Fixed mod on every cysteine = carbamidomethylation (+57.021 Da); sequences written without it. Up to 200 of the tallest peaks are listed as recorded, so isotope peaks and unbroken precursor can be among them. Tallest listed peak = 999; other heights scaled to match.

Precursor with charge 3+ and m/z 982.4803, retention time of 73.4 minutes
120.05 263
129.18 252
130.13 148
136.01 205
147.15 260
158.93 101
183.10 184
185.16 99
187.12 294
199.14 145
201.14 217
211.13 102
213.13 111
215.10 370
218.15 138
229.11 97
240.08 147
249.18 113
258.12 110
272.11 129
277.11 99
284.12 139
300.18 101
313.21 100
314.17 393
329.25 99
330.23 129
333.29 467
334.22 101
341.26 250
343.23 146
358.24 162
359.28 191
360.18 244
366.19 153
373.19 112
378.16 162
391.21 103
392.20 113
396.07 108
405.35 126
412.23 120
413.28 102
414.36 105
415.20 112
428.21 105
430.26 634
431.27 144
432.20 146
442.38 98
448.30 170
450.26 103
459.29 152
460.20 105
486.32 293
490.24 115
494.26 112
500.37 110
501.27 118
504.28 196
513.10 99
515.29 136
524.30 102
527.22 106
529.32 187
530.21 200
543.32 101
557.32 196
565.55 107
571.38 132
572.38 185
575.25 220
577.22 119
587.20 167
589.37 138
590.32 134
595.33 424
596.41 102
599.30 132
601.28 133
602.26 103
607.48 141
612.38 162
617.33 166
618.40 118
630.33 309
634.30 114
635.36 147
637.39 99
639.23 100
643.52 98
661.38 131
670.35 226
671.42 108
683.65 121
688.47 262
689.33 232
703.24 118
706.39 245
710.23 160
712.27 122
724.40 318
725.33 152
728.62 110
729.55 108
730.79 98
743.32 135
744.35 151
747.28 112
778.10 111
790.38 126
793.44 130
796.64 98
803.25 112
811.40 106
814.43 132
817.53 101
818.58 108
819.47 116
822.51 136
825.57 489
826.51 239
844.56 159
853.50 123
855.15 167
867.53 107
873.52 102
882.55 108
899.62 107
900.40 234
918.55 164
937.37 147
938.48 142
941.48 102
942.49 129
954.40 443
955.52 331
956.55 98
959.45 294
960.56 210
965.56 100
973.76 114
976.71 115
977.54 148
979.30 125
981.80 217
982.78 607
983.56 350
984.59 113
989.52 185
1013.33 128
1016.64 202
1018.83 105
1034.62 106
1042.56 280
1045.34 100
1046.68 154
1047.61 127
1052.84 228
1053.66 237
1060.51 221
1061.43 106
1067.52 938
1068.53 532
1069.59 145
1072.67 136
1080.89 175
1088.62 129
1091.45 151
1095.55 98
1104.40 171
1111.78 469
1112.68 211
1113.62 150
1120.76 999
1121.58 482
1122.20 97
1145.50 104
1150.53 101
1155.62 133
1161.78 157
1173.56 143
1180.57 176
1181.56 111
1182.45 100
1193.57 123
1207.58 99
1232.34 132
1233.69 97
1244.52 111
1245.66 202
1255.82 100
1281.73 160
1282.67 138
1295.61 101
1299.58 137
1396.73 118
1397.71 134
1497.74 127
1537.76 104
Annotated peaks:
ion	m/z
immonium F	120.05
y1-18	129.18
y1	147.15
y3	333.29
b4-18	341.26
b4	359.28
y4-18	430.26
y4	448.30
b5-18	504.28
y5	595.33
y5 iso1	596.41
b6	635.36
b7-18	688.47
b7 or y6-18	706.39
y6	724.40
y6 iso1	725.33
y7	825.57
y7 iso1	826.51
b9-18	882.55
y8	954.40
y8 iso1	955.52
y9	1067.52
y9 iso1	1068.53
b21^2+	1111.78
y20^2+	1120.76
y10	1180.57
y10 iso1	1181.56
y11	1281.73
y11 iso1	1282.67
y12	1396.73
y13	1497.74
Possible sequences: {"GTVTYIAPPGNYTITDTILETEFDGEK": "confident"}
Modified residues: none; Molecular formula: C132H201N29O47; Calculated mass: 2944.4230 Da; Share of listed intensity explained: 28%; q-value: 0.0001; From protein: H(+)-transporting two-sector ATPase (A0A913Y134); Organism: Exaiptasia diaphana; Precursor neutral mass: 2944.419 Da; Stretches of unproven order: G1-T4, Y5-I6, P8-I14, G25-E26

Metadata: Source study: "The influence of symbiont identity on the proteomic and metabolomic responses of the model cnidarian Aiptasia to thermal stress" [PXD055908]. Biological source: Exaiptasia diaphana. The sample: material: host tissue fraction (symbionts removed). The digestion used trypsin. Fragment spectra were generated by HCD and measured on Orbitrap Fusion Lumos. MS2 resolution: low (0.5 m/z tolerance).